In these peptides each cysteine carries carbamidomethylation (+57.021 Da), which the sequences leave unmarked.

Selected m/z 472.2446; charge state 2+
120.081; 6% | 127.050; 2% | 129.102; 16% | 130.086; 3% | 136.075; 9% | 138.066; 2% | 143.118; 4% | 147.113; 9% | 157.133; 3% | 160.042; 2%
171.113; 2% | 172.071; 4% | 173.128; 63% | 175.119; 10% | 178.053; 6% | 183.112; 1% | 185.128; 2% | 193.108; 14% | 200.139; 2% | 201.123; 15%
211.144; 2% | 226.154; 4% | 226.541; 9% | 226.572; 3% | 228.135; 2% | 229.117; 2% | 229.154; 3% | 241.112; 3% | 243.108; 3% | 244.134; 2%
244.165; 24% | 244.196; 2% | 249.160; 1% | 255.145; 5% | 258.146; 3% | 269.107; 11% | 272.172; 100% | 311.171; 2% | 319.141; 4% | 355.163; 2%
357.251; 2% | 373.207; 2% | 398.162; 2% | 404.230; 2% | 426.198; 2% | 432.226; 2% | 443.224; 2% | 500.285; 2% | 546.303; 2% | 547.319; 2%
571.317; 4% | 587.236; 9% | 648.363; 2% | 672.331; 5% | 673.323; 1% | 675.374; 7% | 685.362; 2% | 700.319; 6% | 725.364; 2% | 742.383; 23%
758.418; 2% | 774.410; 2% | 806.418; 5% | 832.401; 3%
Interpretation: HMFGNLPK
Match probability: 99%
Mods: none; Molecular formula: C43H66N12O10S; Precursor error: +0.1 ppm; Species: Fervidobacterium pennivorans; Precursor neutral mass: 942.475 Da
Annotation:
120.081; 6% (immonium F) | 127.050; 2% (?) | 129.102; 16% (y_1-H2O) | 130.086; 3% (y_1-NH3) | 136.075; 9% (?) | 138.066; 2% (?) | 143.118; 4% (?) | 147.113; 9% (y_1) | 157.133; 3% (?) | 160.042; 2% (?)
171.113; 2% (?) | 172.071; 4% (?) | 173.128; 63% (?) | 175.119; 10% (?) | 178.053; 6% (?) | 183.112; 1% (?) | 185.128; 2% (?) | 193.108; 14% (?) | 200.139; 2% (?) | 201.123; 15% (?)
211.144; 2% (?) | 226.154; 4% (y_2-H2O) | 226.541; 9% (?) | 226.572; 3% (?) | 228.135; 2% (?) | 229.117; 2% (?) | 229.154; 3% (?) | 241.112; 3% (a_2) | 243.108; 3% (?) | 244.134; 2% (?)
244.165; 24% (y_2) | 244.196; 2% (?) | 249.160; 1% (?) | 255.145; 5% (?) | 258.146; 3% (?) | 269.107; 11% (b_2) | 272.172; 100% (?) | 311.171; 2% (?) | 319.141; 4% (?) | 355.163; 2% (?)
357.251; 2% (y_3) | 373.207; 2% (?) | 398.162; 2% (b_3-H2O) | 404.230; 2% (?) | 426.198; 2% (?) | 432.226; 2% (?) | 443.224; 2% (?) | 500.285; 2% (?) | 546.303; 2% (?) | 547.319; 2% (?)
571.317; 4% (?) | 587.236; 9% (b_5) | 648.363; 2% (?) | 672.331; 5% (a_6) | 673.323; 1% (?) | 675.374; 7% (y_6) | 685.362; 2% (?) | 700.319; 6% (b_6) | 725.364; 2% (?) | 742.383; 23% (?)
758.418; 2% (?) | 774.410; 2% (?) | 806.418; 5% (y_7) | 832.401; 3% (?)
Probably co-isolated: SLGNAIDPR/2 at m/z 471.75, with y_1 175.119, b_2 201.123, b_3 258.146, y_2 272.172, b_5 443.224, y_4 500.285, y_5 571.317, y_6 685.362, y_7 742.383

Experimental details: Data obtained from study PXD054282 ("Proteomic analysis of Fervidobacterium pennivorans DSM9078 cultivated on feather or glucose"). The sample was obtained from Fervidobacterium pennivorans DSM 9078. Experimental condition: strain: DSM 9078; genome: CP003260. Protease: trypsin. Instrument of acquisition: Orbitrap Exploris 480.